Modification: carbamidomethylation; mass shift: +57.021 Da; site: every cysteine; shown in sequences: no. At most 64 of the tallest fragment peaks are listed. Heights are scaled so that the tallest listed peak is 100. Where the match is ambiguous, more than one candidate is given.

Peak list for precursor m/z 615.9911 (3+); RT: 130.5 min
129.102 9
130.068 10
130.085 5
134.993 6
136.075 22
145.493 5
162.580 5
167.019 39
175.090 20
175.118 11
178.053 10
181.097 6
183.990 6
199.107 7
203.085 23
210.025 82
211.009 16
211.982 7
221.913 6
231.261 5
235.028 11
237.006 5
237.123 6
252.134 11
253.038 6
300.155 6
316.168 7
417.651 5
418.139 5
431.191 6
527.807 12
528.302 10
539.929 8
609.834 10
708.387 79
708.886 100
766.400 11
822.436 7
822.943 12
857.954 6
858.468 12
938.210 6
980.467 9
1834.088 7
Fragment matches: 136.075 [Y immonium] | 175.090 [a2] | 175.118 [y1] | 203.085 [b2] | 300.155 [internal-ALD] | 316.168 [b3] | 431.191 [b4] | 527.807 [y9++] | 708.387 [y12++] | 708.886 [y12++ isotope] | 822.436 [y14++] | 822.943 [y14++ isotope] | 857.954 [y15++]
Sequence: MALDPTYPLELAERAR
How sure: high, 90%
Elemental formula: C81H132N22O25S
Precursor mass error: +3.2 ppm
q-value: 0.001
Measured neutral mass: 1844.951 Da
Stretches of unproven order: P5-Y7, P8-A15

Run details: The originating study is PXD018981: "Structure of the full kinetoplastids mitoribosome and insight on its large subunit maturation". Species listed for the study: Leishmania tarentolae and Trypanosoma cruzi cruzi. The protease used was trypsin. Acquired on Q Exactive.